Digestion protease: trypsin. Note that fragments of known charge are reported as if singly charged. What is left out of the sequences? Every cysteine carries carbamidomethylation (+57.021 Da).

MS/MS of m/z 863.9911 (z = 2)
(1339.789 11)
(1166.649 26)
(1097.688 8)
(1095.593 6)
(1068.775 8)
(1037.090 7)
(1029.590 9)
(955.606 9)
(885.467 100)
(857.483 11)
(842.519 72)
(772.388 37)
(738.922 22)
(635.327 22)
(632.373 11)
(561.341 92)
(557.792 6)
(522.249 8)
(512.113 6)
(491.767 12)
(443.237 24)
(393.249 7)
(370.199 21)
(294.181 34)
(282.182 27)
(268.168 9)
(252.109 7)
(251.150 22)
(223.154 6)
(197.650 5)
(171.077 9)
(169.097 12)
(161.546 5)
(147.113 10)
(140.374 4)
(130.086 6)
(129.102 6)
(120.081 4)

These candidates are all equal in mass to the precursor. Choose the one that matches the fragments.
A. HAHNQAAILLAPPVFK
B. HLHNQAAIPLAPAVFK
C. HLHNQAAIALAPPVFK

Result: B, HLHNQAAIPLAPAVFK. Ion types: b and y; matched: 3 for A, 17 for B and 12 for C.

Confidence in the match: 99%
Fragment matches: {"immonium F": 120.081, "y1-18": 129.102, "y1-17": 130.086, "y1": 147.113, "int. AP": 169.097, "a2": 223.154, "b2": 251.150, "int. HN": 252.109, "int. PAV": 268.168, "int. AIP": 282.182, "y2": 294.181, "b3-18": 370.199, "y3": 393.249, "b8(2+)": 443.237, "b9(2+)": 491.767, "y5": 561.341, "y6": 632.373, "y14(2+)": 738.922, "b7": 772.388, "y8": 842.519, "b8": 885.467, "y9": 955.606, "b10": 1095.593, "y11": 1097.688, "b11": 1166.649, "y13": 1339.789}